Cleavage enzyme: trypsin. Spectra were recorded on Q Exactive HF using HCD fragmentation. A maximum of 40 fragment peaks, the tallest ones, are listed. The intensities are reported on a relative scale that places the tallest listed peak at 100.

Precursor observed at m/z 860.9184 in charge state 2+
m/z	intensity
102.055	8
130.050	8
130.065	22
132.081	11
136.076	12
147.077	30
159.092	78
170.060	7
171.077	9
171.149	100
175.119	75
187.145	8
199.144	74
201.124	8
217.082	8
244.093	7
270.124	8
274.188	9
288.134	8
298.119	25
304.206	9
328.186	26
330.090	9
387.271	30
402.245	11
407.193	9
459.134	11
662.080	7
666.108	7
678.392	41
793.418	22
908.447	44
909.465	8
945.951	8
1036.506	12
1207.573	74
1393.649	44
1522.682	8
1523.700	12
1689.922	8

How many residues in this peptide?
14 residues long.

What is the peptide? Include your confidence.
VVEWGNQDDYQLVR
Certainty: 99%

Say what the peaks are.
imm(E) (102.055), imm(Y) (136.076), imm(W) (159.092), a2 (171.149), y1 (175.119), b2 (199.144), internal QD (244.093), y2 (274.188), b3 (328.186), y3 (387.271), y5 (678.392), y6 (793.418), y7 (908.447), y8 (1036.506), y10 (1207.573), y11 (1393.649), y12 (1522.682)